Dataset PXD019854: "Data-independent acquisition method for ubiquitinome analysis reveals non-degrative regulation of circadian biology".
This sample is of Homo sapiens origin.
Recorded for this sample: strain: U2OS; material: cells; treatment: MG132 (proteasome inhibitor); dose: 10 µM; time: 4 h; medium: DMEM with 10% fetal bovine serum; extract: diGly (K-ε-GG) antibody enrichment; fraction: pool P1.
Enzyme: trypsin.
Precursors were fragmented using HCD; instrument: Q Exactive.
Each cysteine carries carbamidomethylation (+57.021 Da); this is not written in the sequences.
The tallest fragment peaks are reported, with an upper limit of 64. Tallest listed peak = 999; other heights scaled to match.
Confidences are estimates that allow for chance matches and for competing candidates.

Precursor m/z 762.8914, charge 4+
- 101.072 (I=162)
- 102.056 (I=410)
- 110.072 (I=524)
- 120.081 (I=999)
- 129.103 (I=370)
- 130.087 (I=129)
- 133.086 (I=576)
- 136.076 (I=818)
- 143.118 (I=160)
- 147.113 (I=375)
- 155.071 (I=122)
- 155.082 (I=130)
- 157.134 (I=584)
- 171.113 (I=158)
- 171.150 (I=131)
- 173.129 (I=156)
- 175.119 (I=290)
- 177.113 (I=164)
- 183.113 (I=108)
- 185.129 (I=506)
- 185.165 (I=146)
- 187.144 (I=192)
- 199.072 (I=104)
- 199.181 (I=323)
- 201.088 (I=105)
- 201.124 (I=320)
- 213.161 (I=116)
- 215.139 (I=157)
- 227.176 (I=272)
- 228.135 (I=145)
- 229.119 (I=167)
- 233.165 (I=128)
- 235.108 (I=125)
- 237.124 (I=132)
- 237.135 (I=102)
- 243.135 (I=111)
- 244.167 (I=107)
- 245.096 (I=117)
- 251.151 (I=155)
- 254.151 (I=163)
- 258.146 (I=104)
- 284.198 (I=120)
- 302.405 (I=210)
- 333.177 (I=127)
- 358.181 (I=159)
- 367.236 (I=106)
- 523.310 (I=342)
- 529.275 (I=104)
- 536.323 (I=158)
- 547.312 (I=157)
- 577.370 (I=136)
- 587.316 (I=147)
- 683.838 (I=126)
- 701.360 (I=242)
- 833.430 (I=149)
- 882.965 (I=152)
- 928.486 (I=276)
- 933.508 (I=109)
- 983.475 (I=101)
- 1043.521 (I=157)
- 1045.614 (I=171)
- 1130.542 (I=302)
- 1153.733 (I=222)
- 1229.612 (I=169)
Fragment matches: Imm-E (102.056), Imm-H (110.072), Imm-F (120.081), y1-H2O (129.103), y1-NH3 (130.087), Imm-Y (136.076), y1 (147.113), a2 (157.134), b2 (185.129), y2-H2O (258.146), b3 (284.198), y3 (333.177), y5 (547.312), y12++ (683.838), y15++ (833.430), y16++ (882.965), y9 (983.475), y10 (1130.542), y11 (1229.612)
Plausible peptides:
- AIVESAENLEEVVSVLHVFGYTDTLGEK | high, 90%
Precursor mass error: +0.8 ppm
Intensity explained: 44%
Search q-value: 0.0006
From protein: UPF0415 protein C7orf25 (C7orf25, Q9BPX7)
Location: 74-101
Observed mass: 3047.536 Da